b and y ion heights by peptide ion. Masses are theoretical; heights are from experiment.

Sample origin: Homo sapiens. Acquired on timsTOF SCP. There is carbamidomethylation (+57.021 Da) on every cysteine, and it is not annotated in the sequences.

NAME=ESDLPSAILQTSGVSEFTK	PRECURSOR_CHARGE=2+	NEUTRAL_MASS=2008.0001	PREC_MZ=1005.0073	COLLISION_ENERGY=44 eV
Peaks
(332.109, 918) (b(3)), (395.229, 642) (y(3)), (445.193, 931) (b(4)), (524.271, 271) (y(4)), (542.246, 1000) (b(5)), (611.304, 705) (y(5)),
(629.278, 742) (b(6)), (700.315, 686) (b(7)), (767.393, 610) (y(7)), (813.399, 541) (b(8)), (854.425, 296) (y(8)), (926.483, 302) (b(9)),
(955.473, 57) (y(9)), (1054.542, 434) (b(10)), (1083.532, 654) (y(10)), (1155.589, 352) (b(11)), (1196.616, 271) (y(11)), (1309.700, 421) (y(12)),
(1564.822, 352) (y(15))
END

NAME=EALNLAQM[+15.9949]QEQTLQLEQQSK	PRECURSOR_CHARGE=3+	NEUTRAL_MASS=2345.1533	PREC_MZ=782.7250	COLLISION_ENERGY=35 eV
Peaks
(314.171, 814) (b(3)), (541.298, 268) (b(5)), (619.305, 861) (y(5)), (732.389, 1000) (y(6)), (740.394, 977) (b(7)), (860.447, 570) (y(7)),
(973.531, 686) (y(8))
END

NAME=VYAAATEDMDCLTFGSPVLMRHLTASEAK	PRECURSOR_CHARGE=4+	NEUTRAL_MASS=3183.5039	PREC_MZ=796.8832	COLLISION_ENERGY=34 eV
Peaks
(263.139, 514) (b(2)), (334.176, 1000) (b(3)), (405.213, 157) (b(4)), (434.225, 257) (y(4)), (476.250, 407) (b(5)), (606.309, 421) (y(6)),
(770.419, 929) (y(14)++), (798.930, 729) (y(15)++), (872.464, 464) (y(16)++), (922.988, 586) (y(17)++), (1059.545, 736) (y(19)++)
END

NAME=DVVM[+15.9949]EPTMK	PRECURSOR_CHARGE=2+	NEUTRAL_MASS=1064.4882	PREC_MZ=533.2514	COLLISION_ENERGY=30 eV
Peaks
(278.153, 72) (y(2)), (314.171, 728) (b(3)), (461.206, 536) (b(4)), (476.254, 1000) (y(4)), (590.249, 536) (b(5)), (605.296, 792) (y(5)),
(752.332, 672) (y(6)), (851.400, 824) (y(7))
END

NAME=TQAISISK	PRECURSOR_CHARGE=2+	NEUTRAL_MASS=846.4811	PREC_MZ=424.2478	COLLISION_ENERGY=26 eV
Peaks
(234.145, 377) (y(2)), (347.229, 842) (y(3)), (434.261, 719) (y(4)), (547.345, 658) (y(5)), (614.351, 541) (b(6)), (618.382, 336) (y(6)),
(746.441, 1000) (y(7))
END

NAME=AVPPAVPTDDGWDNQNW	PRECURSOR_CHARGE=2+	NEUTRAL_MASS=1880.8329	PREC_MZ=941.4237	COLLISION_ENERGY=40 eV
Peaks
(319.140, 798) (y(2)), (365.218, 1000) (b(4)), (436.255, 344) (b(5)), (447.199, 824) (y(3)), (535.324, 428) (b(6)), (862.348, 504) (y(6)),
(1347.524, 471) (y(11))
END

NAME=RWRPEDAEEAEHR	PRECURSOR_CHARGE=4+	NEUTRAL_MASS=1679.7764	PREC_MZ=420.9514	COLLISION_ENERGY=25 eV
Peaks
(312.178, 478) (y(2)), (363.196, 423) (b(5)++), (420.709, 819) (b(6)++), (421.194, 1000) (y(7)++), (441.220, 379) (y(3)), (456.228, 341) (b(7)++),
(499.289, 511) (b(3)), (512.258, 500) (y(4)), (520.749, 604) (b(8)++), (585.270, 714) (b(9)++), (641.300, 483) (y(5))
END